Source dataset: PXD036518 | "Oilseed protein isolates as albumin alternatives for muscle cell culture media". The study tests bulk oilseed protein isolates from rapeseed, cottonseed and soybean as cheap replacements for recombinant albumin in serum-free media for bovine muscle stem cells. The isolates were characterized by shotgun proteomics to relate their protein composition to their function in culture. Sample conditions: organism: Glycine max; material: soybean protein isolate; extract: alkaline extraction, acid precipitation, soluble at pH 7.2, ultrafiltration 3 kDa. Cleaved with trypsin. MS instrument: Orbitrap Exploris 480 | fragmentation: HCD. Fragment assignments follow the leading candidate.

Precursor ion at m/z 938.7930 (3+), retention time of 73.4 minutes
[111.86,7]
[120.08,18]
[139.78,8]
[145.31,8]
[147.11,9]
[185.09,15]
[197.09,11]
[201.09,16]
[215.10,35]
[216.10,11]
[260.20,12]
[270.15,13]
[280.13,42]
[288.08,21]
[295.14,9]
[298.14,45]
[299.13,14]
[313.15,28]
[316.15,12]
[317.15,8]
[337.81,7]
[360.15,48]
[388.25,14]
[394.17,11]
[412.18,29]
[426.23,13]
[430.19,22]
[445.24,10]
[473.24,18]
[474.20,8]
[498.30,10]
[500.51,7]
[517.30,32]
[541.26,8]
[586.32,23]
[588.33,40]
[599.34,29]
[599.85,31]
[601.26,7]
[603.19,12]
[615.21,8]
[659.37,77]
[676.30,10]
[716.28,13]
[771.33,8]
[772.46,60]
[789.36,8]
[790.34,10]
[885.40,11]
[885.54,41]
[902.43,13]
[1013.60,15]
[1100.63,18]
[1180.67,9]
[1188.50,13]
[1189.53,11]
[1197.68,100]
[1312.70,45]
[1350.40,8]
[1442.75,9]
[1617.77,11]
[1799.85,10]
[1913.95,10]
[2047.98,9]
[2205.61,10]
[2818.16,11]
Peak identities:
y1	147.11
y2	260.20
y3	388.25
y4	517.30
y5	588.33
y6	659.37
y7	772.46
y8	885.54
y9	1013.60
y10	1100.63
y11	1197.68
y11(2+)	599.34
y12	1312.70
y17	1799.85
b2	215.10
b3	316.15
b4	430.19
b8	902.43
y9-18(2+)	498.30
y11-17	1180.67
b2-18	197.09
b3-18	298.14
b4-18	412.18
b7-18	771.33
b8-17	885.40
PS internal	185.09
AE internal	201.09
TN internal	216.10
GDD internal	288.08
TNP-18 internal	295.14
TTN-18 internal	299.13
TNP internal	313.15
TTN internal	317.15
PFD internal	360.15
PSQL internal	426.23
PFDL internal	473.24
NPFD internal	474.20
PFDLL internal	586.32
imm(F)	120.08
y11(2+) isotope	599.85
Possible identities:
#1 (+42.01)-ATTNPFDLLGDDAEDPSQLIAAEQLK: very high, 99%
Monoisotopic mass: 2813.3607 Da
Explained intensity: 78%
Residues the ladder does not order: A1-T2, P5-L8, G10-E14